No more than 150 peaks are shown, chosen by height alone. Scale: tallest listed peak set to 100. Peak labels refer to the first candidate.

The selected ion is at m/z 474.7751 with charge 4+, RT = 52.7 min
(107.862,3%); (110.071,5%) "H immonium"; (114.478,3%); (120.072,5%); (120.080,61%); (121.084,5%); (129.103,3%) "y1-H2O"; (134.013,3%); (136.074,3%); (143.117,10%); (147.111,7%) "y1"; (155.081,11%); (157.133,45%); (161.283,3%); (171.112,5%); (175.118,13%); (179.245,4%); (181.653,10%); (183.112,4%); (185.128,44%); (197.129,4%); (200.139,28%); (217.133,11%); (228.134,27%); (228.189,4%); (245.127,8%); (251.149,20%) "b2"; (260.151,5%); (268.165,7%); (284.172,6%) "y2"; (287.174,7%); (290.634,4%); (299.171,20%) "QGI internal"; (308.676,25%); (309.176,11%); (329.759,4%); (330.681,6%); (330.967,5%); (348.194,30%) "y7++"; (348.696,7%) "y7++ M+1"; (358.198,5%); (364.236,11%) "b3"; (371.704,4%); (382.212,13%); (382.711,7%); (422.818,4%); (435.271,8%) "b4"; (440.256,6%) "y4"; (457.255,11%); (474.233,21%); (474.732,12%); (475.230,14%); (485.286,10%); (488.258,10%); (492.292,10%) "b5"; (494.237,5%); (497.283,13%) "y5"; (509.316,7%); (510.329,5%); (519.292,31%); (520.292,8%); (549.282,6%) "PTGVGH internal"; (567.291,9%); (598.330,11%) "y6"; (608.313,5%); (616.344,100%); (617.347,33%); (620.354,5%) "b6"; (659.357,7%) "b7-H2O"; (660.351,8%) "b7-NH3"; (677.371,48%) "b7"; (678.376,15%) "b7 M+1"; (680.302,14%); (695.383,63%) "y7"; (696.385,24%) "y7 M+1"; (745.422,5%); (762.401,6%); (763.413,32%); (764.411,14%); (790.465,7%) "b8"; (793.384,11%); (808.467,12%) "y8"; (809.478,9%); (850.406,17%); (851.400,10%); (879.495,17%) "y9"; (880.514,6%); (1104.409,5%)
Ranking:
- LHLAGQGINLALPTGVGHK [0.99]
Formula: C85H142N26O23
Theoretical neutral mass: 1895.0741 Da
Error: -1.5 ppm
Share of listed intensity explained: 31%
Bond coverage: 15 of 18
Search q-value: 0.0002
Neutral mass: 1895.071 Da
Order not fixed by the main ion series: L1-H2, N9-L10, V16-G17

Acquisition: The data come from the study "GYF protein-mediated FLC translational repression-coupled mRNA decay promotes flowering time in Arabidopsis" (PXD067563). The origin of the sample is Arabidopsis thaliana. GFP-Trap immunoprecipitation followed by mass spectrometry was used to identify proteins interacting with the GYF1 protein, which regulates FLC mRNA decay and translation and thereby flowering time in Arabidopsis. One-week-old gyf-1 seedlings complemented with pGYF1-GYF1-GFP were compared with wild-type seedlings lacking the GFP fusion, which served as a background control. Sample conditions: material: seedlings; time: 1 week old; genotype: gyf-1 complemented with pGYF1-GYF1-GFP; treatment: GFP-Trap pull-down; extract: GFP-Trap immunoprecipitate, on-bead digest. The digesting enzyme was trypsin. Instrument: Orbitrap Eclipse, HCD.